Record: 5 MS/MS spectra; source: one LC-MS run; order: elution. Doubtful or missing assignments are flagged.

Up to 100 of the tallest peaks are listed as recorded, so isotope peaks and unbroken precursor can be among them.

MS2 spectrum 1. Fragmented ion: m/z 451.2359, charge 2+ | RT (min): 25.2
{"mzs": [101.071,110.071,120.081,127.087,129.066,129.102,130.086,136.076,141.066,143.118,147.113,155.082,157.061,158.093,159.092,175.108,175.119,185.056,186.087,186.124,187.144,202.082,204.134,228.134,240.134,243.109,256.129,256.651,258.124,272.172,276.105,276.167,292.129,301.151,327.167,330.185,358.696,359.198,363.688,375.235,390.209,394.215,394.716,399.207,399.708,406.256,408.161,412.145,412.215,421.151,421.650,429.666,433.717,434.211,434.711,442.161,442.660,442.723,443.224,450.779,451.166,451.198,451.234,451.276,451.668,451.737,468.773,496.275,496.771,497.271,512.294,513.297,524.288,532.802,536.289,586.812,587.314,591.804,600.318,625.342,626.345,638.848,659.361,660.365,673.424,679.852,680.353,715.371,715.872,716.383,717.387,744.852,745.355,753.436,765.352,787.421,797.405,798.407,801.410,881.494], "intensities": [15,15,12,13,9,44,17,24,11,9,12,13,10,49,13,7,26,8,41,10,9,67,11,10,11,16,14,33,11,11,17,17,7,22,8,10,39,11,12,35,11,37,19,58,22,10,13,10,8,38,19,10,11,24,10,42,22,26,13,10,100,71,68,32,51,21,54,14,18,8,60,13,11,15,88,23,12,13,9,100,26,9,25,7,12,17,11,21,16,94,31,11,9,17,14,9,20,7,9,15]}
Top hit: NAGFHVTR
How sure: almost certain
Alternatives: none in contention
Protein match: Fibrillin-1 (FBN1, P35555); Species: Homo sapiens
Annotated peaks: {"110.071": "imm. H", "120.081": "imm. F", "158.093": "a2", "175.119": "y1", "186.087": "b2", "243.109": "b3", "256.651": "y4^2", "276.167": "y2", "330.185": "y5^2", "358.696": "y6^2", "359.198": "y6^2+i", "375.235": "y3", "394.215": "y7^2", "394.716": "y7^2+i", "442.723": "p-NH3^2", "443.224": "p-NH3^2+i", "451.234": "p^2", "451.737": "p^2+i", "512.294": "y4", "513.297": "y4+i", "659.361": "y5", "660.365": "y5+i", "716.383": "y6", "717.387": "y6+i", "787.421": "y7"}

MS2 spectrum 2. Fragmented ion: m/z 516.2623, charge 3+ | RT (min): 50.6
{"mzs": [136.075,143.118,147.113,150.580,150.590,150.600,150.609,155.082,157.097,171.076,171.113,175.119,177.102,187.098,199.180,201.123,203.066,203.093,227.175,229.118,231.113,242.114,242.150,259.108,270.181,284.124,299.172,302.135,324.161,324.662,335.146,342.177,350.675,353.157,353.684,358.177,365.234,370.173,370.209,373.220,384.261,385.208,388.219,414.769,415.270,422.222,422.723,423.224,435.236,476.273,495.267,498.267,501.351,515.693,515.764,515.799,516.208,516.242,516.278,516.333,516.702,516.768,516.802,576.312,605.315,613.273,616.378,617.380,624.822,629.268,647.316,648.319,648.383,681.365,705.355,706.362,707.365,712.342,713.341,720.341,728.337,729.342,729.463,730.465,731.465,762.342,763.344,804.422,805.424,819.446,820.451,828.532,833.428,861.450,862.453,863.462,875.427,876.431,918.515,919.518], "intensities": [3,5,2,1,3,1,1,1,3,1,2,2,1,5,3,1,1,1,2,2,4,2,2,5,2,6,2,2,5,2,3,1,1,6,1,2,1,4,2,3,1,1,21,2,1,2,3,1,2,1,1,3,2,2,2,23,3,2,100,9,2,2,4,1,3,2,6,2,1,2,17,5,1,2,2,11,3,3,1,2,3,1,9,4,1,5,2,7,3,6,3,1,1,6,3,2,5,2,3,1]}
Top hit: SQHP[Oxidation]YVLTEDTLK
How sure: more likely than not
Alternatives: none in contention
Annotated peaks: {"136.075": "imm. Y", "147.113": "y1", "335.146": "b3-H2O", "353.157": "b3", "353.684": "y6^2", "476.273": "y4", "605.315": "y5", "629.268": "b5", "706.362": "y6", "707.365": "y6+i", "728.337": "b6", "729.342": "b6+i", "819.446": "y7", "820.451": "y7+i", "918.515": "y8", "919.518": "y8+i"}

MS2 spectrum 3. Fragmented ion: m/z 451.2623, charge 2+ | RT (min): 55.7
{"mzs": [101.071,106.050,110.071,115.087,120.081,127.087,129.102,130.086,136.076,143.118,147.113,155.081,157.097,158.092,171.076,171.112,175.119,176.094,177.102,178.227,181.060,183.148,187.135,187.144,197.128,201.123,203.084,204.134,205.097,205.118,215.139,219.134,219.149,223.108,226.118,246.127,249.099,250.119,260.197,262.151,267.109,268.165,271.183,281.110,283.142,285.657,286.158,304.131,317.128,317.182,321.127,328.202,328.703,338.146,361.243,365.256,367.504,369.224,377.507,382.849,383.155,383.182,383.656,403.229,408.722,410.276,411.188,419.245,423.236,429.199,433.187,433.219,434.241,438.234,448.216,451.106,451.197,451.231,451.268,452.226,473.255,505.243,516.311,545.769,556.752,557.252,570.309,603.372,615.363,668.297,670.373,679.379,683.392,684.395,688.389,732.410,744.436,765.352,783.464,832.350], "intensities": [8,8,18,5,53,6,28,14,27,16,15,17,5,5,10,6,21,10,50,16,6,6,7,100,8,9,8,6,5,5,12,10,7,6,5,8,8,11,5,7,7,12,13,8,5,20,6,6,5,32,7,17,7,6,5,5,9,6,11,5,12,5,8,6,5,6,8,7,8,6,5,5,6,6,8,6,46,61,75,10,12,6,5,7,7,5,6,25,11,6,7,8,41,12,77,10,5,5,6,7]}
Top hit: C[Carbamidomethyl]LKAPILS
How sure: less likely
Alternatives: none in contention
Annotated peaks: {"106.050": "y1", "201.123": "y2-H2O", "219.134": "y2", "246.127": "a2", "285.657": "b5^2", "286.158": "b5^2+i", "473.255": "b4", "570.309": "b5", "683.392": "b6", "684.395": "b6+i"}

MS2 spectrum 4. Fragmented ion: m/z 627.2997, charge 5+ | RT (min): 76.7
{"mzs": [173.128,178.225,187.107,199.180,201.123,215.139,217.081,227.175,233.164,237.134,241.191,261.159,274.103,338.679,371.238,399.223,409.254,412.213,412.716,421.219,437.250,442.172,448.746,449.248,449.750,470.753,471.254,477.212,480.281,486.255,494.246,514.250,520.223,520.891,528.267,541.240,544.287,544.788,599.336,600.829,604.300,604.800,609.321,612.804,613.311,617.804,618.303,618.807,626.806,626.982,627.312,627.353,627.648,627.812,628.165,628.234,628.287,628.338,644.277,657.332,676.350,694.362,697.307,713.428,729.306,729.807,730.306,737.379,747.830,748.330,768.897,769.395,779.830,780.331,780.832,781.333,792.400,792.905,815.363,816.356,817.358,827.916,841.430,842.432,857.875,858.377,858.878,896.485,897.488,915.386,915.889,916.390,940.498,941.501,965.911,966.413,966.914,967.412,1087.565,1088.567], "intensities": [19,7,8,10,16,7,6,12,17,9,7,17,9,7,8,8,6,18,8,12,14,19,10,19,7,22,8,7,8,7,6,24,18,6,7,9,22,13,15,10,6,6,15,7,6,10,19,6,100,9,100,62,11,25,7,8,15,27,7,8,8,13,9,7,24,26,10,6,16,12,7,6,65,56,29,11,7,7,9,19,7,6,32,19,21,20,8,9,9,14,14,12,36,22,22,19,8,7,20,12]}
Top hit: RHAELSFVFLTDGVTGN[Deamidated]DSLHESAHSM[Oxidation]R isolated at M+2
How sure: highly likely
Alternatives: none in contention
Protein match: Collagen alpha-2(VI) chain (COL6A2, P12110); Species: Homo sapiens
Annotated peaks: {"274.103": "int TDG", "338.679": "b6-H2O^2", "412.213": "b7-H2O^2", "412.716": "b7-H2O^2+i", "421.219": "b7^2", "470.753": "b8^2", "471.254": "b8^2+i", "494.246": "b4", "520.223": "y14^3", "544.287": "b9^2", "544.788": "b9^2+i", "600.829": "b10^2", "644.277": "y18^3", "676.350": "b6-H2O", "694.362": "b6", "697.307": "y13-CH4SO^2", "729.306": "y13^2", "729.807": "y13^2+i", "730.306": "y13^2+2i", "737.379": "b13^2", "747.830": "y14-CH4SO^2", "748.330": "y14-CH4SO^2+i", "779.830": "y14^2", "780.331": "y14^2+i", "780.832": "y14^2+2i", "781.333": "y14^2+3i", "841.430": "b7", "842.432": "b7+i", "857.875": "y16^2", "858.377": "y16^2+i", "858.878": "y16^2+2i", "915.386": "y17^2", "915.889": "y17^2+i", "916.390": "y17^2+2i", "940.498": "b8", "941.501": "b8+i", "965.911": "y18^2", "966.413": "y18^2+i", "966.914": "y18^2+2i", "967.412": "y18^2+3i", "1087.565": "b9", "1088.567": "b9+i"}

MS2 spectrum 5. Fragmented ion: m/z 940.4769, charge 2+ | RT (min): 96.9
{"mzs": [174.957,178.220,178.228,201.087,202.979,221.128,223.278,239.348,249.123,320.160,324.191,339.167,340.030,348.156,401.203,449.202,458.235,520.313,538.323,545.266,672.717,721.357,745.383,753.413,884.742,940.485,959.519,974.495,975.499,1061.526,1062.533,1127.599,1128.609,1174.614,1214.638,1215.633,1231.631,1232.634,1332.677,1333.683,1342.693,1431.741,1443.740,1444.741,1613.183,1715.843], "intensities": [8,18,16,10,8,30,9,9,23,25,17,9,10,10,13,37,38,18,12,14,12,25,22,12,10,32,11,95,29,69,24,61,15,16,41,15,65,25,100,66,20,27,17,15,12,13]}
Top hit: TFAEVTGLSPGVTYYFK
How sure: almost certain
Alternatives: none in contention
Protein match: Fibronectin (FN1, P02751); Species: Homo sapiens
Annotated peaks: {"201.087": "int AE", "221.128": "a2", "249.123": "b2", "320.160": "b3", "348.156": "int FAE", "401.203": "int AEVT", "449.202": "b4", "721.357": "y5", "974.495": "y8", "975.499": "y8+i", "1061.526": "y9", "1062.533": "y9+i", "1174.614": "y10", "1231.631": "y11", "1232.634": "y11+i", "1332.677": "y12", "1333.683": "y12+i", "1431.741": "y13"}

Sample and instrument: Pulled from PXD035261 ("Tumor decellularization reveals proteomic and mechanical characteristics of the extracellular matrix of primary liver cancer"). The biological source of the sample is Homo sapiens. enzyme=trypsin. How were the spectra acquired? On Orbitrap Fusion Lumos, using HCD.